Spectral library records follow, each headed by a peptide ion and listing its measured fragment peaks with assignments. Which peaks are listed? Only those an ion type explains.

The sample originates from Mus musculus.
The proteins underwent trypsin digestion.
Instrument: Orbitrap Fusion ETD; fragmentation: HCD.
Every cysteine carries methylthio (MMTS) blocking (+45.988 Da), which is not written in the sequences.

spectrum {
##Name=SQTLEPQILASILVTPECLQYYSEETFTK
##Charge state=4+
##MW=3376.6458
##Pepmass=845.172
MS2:
(120.081;522) Imm-F
(129.102;284) y1-H2O
(136.075;817) Imm-Y
(147.113;241) y1
(185.165;201) internal LV-CO
(199.108;198) internal TP
(201.123;293) internal SI
(213.160;195) internal LV
(216.098;470) b2
(226.119;288) internal PQ
(227.102;380) internal EP
(242.149;154) internal QI
(248.161;184) y2
(299.136;262) b3-H2O
(314.208;218) internal SIL
(317.146;182) b3
(339.203;266) internal PQI
(376.100;392) internal PEC
(395.229;171) y3
(452.287;262) internal PQIL
(496.278;213) y4
(541.268;237) b5-H2O
(559.276;428) b5
(617.244;217) internal PECLQ
(625.324;207) y5
(754.368;326) y6
(766.381;172) b7-H2O
(784.385;423) b7
(841.399;850) y7
(879.461;327) b8-H2O
(892.381;500) y14++
(897.470;459) b8
(942.916;180) y15++
(1004.463;999) y8
(1150.617;379) b11-H2O
(1167.527;952) y9
(1278.555;201) y10-NH3
(1279.564;210) y10-NH3 iso1
(1295.583;282) y10
(1408.681;184) y11
(1783.775;236) y14
}
Confidence: almost certain, 99%